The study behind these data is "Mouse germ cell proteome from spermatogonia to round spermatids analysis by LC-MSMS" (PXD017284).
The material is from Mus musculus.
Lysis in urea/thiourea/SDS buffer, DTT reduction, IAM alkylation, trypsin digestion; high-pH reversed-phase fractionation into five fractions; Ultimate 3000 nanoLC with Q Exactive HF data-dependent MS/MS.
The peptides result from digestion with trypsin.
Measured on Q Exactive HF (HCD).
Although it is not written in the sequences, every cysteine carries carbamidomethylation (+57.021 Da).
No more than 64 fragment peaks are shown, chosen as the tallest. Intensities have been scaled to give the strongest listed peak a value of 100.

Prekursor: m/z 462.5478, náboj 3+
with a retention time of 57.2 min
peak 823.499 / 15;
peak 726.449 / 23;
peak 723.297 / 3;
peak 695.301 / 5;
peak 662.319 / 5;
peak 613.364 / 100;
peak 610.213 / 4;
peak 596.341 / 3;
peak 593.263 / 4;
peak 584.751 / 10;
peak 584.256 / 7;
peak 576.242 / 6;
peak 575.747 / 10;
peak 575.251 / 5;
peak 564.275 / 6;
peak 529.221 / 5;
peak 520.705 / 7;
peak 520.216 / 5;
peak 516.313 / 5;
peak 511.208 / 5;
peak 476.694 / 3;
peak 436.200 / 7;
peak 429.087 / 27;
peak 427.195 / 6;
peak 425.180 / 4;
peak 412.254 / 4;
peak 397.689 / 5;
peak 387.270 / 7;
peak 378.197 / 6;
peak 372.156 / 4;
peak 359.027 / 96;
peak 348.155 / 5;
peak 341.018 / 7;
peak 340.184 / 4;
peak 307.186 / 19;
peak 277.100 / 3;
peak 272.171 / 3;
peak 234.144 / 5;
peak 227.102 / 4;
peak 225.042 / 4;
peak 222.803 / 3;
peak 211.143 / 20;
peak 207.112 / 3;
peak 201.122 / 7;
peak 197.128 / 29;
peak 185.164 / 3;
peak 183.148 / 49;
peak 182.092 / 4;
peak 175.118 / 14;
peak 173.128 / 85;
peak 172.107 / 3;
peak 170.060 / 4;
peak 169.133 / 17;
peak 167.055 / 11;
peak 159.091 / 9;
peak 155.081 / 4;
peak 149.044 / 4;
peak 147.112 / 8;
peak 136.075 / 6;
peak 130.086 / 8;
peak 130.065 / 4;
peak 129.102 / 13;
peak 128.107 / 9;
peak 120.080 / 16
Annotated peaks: 147.11 [y1] | 234.14 [y2] | 378.20 [y4] | 564.28 [y5] | 593.26 [y11++] | 201.12 [b2] | 610.21 [b6] | 723.30 [b7] | 129.10 [y1-H2O] | 130.09 [y1-NH3] | 584.26 [y11-H2O++] | 584.75 [y11-NH3++] | 173.13 [a2] | 695.30 [a7] | 159.09 [W immonium]
Peptide candidates:
1. SIQADGLVWGSSK, carrying a calcium ion in place of two protons (+37.947 Da) at an undetermined site (confidence 75%)
2. none of these (confidence 25%)
Measured neutral mass: 1384.622 Da